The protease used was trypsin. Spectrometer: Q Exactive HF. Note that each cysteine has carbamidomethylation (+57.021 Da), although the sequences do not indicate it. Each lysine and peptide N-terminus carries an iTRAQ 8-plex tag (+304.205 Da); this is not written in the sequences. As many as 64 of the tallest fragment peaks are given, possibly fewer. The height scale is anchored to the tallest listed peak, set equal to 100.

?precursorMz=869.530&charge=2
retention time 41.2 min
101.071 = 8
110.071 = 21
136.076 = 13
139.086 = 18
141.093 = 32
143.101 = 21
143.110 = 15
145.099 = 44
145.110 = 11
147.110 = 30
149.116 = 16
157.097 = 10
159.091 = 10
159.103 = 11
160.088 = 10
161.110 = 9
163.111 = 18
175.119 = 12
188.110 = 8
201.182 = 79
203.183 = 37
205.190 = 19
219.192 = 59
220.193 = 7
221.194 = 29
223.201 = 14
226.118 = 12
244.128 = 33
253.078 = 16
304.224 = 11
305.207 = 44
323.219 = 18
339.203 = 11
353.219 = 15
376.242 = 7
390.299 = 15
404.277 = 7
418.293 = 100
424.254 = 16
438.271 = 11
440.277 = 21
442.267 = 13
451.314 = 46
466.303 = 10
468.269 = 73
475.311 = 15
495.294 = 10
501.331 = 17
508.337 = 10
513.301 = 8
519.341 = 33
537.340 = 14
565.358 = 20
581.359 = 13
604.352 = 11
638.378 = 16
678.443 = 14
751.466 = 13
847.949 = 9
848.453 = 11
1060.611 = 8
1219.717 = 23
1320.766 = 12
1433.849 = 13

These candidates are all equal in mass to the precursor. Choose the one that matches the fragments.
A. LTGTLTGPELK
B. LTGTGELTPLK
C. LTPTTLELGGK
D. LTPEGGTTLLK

C

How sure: 99%
Peaks accounted for: 390.30 (a1+), 418.29 (b1+), 451.31 (y1+), 501.33 (b2-H2O+), 508.34 (y2+), 519.34 (b2+), 565.36 (y3+), 678.44 (y4+), 1060.61 (b7+), 1219.72 (y9+), 1320.77 (y10+)